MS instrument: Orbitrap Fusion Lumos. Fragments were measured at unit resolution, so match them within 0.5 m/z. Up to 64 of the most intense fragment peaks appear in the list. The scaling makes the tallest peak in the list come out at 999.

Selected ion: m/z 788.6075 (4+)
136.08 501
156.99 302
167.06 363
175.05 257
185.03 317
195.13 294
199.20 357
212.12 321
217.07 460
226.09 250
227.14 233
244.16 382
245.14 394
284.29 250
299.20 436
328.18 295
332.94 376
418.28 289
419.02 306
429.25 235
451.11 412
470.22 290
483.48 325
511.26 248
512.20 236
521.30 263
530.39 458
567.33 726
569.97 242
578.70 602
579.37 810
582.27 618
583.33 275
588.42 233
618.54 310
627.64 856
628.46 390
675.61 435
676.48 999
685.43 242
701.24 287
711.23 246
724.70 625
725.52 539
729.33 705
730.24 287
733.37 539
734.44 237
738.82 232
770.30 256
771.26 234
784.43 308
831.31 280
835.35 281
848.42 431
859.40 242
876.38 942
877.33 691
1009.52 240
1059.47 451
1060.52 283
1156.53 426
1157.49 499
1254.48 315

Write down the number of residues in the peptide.
29 residues.

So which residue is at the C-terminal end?
Arginine [R].

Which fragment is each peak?
y4 at 470.22, y5 at 567.33, y5²⁺ at 284.29, y7 at 831.31, y9 at 1060.52, y10 at 1157.49, y11 at 1254.48, b4²⁺ at 199.20, b5 at 511.26, b6 at 582.27, b7 at 729.33, b8 at 876.38, y7-H3PO4 at 733.37, b7-H2O at 711.23, b8-NH3 at 859.40, y1 or a2 at 175.05, y10-H3PO4 or a10 at 1059.47, b11-H2O or y11-H3PO4 at 1156.53, p-H2O⁴⁺ at 784.43, b6 iso1 at 583.33, b7 iso1 at 730.24

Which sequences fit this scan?
SDHGNAFFPNSPSPFTPPPPQTPS(+79.97)PHGTR - confident, 98%

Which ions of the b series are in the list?
b4, b5, b6, b7 and b8.